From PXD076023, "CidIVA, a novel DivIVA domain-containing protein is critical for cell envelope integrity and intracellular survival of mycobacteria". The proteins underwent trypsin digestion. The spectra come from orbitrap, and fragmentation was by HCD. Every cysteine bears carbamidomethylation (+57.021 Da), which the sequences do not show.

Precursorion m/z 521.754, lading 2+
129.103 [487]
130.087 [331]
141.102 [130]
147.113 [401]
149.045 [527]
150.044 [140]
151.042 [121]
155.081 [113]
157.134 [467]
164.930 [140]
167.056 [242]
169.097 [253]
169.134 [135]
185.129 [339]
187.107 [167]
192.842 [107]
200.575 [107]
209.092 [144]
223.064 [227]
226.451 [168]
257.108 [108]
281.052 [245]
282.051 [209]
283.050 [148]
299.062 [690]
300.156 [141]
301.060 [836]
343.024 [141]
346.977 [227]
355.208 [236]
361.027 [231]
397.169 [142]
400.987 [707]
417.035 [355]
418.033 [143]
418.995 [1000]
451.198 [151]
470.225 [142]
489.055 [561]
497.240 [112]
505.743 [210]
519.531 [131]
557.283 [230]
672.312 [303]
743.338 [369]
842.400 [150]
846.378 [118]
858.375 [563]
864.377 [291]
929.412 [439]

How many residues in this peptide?
Number of residues: 10.

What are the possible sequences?
LADADAMHAK
Confidence: very strong

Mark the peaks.
147.113 (y1 +K); 355.208 (y3 +HA); 557.283 (y5 +AM); 672.312 (y6 +D); 858.375 (y8 +DA); 929.412 (y9 +A); 185.129 (b2 +LA); 300.156 (b3 +D); 129.103 (y1-H2O); 130.087 (y1-NH3); 157.134 (a2)

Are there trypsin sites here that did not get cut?
Zero.

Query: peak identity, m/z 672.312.
The m/z 672.312 peak is y6, meaning the last 6 residues (DAMHAK), charge 1+.

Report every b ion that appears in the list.
b2 and b3.